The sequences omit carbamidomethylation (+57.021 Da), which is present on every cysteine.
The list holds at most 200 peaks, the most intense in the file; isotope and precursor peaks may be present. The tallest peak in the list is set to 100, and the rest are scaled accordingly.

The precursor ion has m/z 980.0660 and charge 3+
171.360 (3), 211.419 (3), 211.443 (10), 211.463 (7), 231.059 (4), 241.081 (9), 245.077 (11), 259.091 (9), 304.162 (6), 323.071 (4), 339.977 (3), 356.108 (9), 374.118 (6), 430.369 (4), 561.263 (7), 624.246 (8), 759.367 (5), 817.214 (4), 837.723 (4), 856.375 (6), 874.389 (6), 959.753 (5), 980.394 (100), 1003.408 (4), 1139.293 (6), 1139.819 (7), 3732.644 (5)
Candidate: CFNNGTCVDQVGGYSCTCPPGFVGER (confidence 0.60)
Measured neutral mass: 2937.176 Da
Ions assigned: 304.162 [y2]

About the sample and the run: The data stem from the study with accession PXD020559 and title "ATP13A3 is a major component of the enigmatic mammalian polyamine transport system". Sample source (organism): Cricetulus griseus. Experimental condition: strain: CHO cells; material: cells; extract: membrane fraction. The peptides come from proteins digested with trypsin. Which instrument? Q Exactive HF. Processing: isotope clusters collapsed and converted to charge 1; other peaks left as measured.